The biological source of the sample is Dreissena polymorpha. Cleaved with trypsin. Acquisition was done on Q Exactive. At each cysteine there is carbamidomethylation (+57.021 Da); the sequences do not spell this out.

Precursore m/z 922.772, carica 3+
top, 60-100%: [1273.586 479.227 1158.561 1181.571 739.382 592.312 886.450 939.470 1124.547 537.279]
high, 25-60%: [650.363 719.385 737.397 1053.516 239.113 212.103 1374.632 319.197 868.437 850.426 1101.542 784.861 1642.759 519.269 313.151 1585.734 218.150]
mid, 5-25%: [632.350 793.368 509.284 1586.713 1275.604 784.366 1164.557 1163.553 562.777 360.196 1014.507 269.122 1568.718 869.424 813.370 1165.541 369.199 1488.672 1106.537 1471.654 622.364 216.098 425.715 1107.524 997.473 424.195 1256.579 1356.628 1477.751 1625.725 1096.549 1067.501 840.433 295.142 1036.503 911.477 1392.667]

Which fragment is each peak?
* 1273.59 = y11
* 479.23 = y4
* 1158.56 = y10
* 1181.57 = b13
* 739.38 = y6
* 592.31 = y5
* 886.45 = y7
* 939.47 = b10
* 1124.55 = b12
* 537.28 = b6
* 650.36 = b7
* 719.39 = b8-H2O
* 737.40 = b8
* 1053.52 = b11
* 239.11 = b2
* 212.10 = internal-PN
* 1374.63 = y12
* 319.20 = y3
* 868.44 = b9
* 850.43 = b9-H2O
* 1101.54 = y9
* 784.86 = y14-NH3++
* 1642.76 = y15
* 519.27 = b6-H2O
* 313.15 = internal-PNT
* 1585.73 = y14
* 218.15 = y2
* 632.35 = b7-H2O
* 793.37 = y14++
* 509.28 = a6
* 784.37 = y14-H2O++
* 1164.56 = b13-NH3
* 1163.55 = b13-H2O
* 562.78 = b12++
* 360.20 = b8-H2O++
* 1014.51 = y8
* 269.12 = internal-GPN
* 1568.72 = y14-NH3
* 869.42 = y7-NH3
* 813.37 = y15-NH3++
* 369.20 = b8++
* 1488.67 = y13
* 1106.54 = b12-H2O
* 1471.65 = y13-NH3
* 622.36 = a7
* 216.10 = internal-NT
* 425.72 = b9-H2O++
* 1107.52 = b12-NH3
* 997.47 = y8-NH3
* 424.20 = b5
* 1356.63 = y12-H2O
* 1625.73 = y15-NH3
* 1096.55 = a12
* 840.43 = a9
* 295.14 = internal-FF
* 911.48 = a10
* 1392.67 = b15

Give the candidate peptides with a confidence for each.
HTGAGILSMANAGPNTN(+0.98)GSQFFLCTAK, 0.99